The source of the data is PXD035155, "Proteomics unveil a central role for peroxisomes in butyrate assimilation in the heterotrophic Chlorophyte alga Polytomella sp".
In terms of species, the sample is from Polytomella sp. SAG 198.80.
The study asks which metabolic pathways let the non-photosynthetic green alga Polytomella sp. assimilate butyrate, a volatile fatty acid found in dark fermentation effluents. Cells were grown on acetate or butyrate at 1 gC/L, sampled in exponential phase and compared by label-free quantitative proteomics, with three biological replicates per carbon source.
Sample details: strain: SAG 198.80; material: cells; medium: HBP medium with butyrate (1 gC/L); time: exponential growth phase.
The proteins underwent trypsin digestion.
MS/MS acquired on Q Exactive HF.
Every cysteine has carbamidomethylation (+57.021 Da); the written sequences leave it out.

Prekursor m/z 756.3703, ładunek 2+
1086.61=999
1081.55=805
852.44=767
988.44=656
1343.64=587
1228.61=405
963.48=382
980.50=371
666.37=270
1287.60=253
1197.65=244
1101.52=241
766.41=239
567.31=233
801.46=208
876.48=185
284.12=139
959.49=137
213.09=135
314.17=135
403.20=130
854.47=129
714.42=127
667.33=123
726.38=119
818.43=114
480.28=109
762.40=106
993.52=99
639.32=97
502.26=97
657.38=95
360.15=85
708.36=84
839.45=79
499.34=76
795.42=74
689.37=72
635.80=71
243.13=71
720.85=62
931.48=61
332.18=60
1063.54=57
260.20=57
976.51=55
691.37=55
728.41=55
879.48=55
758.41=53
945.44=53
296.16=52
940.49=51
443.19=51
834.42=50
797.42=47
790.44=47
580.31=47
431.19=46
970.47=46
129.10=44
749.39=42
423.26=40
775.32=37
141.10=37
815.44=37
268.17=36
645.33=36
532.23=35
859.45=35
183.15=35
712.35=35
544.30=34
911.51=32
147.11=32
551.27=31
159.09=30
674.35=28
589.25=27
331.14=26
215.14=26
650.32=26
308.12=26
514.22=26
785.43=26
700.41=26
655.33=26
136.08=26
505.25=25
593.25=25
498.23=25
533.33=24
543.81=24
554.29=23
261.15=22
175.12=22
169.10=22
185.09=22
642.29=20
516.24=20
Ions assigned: y1-H2O+ = 129.10; imm. Y = 136.08; a2+ = 141.10; y1+ = 147.11; b2+ = 169.10; int. PD-CO = 185.09; int. PD = 213.09; y2+ = 260.20; b3+ = 284.12; int. SGY = 308.12; int. PDF = 360.15; a4+ = 403.20; y3+ = 423.26; b4+ = 431.19; y4+ = 480.28; b5-H2O+ = 514.22; b5+ = 532.23; y5+ = 567.31; int. PDFTQ = 589.25; b6-H2O+ = 642.29; y13++ = 720.85; y7+ = 795.42; y8+ = 852.44; y9-NH3+ = 963.48; y9+ = 980.50; y10-H2O+ = 1063.54; y10+ = 1081.55; y11+ = 1228.61; y12+ = 1343.64
Plausible peptides:
1) APDFTQGEVSGYLK [99%]
Mods: none; Share of listed intensity explained: 41%; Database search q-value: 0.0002; Stretches of unproven order: E8-V9
Likely interfering peptide: KVVCGLASSGPSQNLVSTFANK (3+, m/z 755.39): y2+ = 261.15; y5+ = 580.31; b7+ = 728.41; y7+ = 766.41; b8+ = 815.44; b10+ = 959.49